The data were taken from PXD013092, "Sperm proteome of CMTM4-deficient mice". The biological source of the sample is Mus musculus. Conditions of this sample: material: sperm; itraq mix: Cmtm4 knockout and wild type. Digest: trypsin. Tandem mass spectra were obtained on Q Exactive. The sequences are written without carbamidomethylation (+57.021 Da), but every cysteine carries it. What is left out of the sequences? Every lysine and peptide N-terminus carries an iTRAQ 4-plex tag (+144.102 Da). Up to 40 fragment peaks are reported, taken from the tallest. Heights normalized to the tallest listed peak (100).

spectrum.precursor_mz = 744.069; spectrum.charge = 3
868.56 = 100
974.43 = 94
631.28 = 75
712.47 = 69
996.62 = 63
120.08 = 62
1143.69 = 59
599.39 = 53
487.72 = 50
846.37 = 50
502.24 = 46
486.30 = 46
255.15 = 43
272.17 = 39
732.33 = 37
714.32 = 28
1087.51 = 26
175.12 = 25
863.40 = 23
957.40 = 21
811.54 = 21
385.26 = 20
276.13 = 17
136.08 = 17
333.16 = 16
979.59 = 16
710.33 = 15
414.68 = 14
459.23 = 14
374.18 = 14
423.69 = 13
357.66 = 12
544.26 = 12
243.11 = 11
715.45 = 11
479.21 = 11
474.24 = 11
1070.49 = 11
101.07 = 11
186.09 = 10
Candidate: DNQETNQLFQGVLLTLPR
How sure: 0.99
Elemental formula: C95[13C]3H160N27[15N]O31 | Monoisotopic mass: 2229.1875 Da | Share of listed intensity explained: 85% | Bonds covered: 16 of 17 | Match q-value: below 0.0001 | Source protein: Dynein axonemal heavy chain 3 (Dnah3, Q8BW94) | Position in protein: 3777-3794 | Measured neutral mass: 2229.185 Da | Order not fixed by the main ion series: D1-N2
Annotated peaks:
immonium Q 101.07
immonium F 120.08
y1 175.12
internal QG 186.09
internal NQ 243.11
y2-NH3 255.15
y2 272.17
internal FQ 276.13
internal FQG 333.16
b2 374.18
y3 385.26
a3 474.24
y4 486.30
b3 502.24
y5 599.39
b4 631.28
y6 712.47
b5-H2O 714.32
b5 732.33
y7 811.54
b6 846.37
y8 868.56
b7-NH3 957.40
b7 974.43
y9-NH3 979.59
y9 996.62
b8-NH3 1070.49
b8 1087.51
y10 1143.69